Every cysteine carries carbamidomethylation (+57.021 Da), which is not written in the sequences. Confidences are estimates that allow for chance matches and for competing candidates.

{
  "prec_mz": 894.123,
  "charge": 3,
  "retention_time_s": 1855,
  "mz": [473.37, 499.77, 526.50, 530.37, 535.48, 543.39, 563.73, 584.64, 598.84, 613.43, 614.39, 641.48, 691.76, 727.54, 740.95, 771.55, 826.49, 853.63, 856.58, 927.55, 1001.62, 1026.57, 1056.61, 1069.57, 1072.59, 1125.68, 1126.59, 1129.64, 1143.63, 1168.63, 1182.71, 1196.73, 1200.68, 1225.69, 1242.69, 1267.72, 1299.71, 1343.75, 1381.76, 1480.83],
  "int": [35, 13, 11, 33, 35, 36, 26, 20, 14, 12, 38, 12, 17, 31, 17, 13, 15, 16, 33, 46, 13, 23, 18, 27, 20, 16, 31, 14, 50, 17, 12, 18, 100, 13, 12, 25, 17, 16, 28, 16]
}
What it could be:
* VSTADGRPIEVAANVGSEAEIAPAAER [secure, 99%]
Chemical formula: C112H186N34O42; Monoisotopic mass: 2679.3464 Da; Bond coverage: 13 of 26; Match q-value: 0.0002; Neutral mass: 2679.347 Da; Order not shown by the fragments: V1-E10, P23-R27
Assigned peaks: y5 = 543.39, y6 = 614.39, y7 = 727.54, y8 = 856.58, y9 = 927.55, y10 = 1056.61, y11 = 1143.63, y12 = 1200.68, y13 = 1299.71, b10 = 1026.57, b11 = 1125.68, b12 = 1196.73, b12(2+) = 598.84, b13 = 1267.72, b14 = 1381.76, b14(2+) = 691.76, b15 = 1480.83, b15(2+) = 740.95, b22(2+) = 1069.57, y11-NH3 = 1126.59, y12-H2O = 1182.71, y13-H2O(2+) = 641.48

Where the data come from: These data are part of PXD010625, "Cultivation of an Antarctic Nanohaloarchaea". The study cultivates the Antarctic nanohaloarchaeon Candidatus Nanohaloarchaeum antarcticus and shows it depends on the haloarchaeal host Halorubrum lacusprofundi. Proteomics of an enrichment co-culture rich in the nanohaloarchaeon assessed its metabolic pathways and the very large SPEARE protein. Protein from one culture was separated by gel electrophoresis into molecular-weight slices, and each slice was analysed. Sample details: run type: fraction series; organism: Candidatus Nanohaloarchaeum antarcticus with Halorubrum lacusprofundi (enrichment co-culture); material: cells (whole cell protein extract); extract: SDS-PAGE gel slice, in-gel trypsin digest; fraction: gel slice 52-95 kDa. The protein sample was treated with trypsin for digestion. The spectra were recorded on Orbitrap Fusion Lumos. MS2 resolution: low (0.5 m/z tolerance).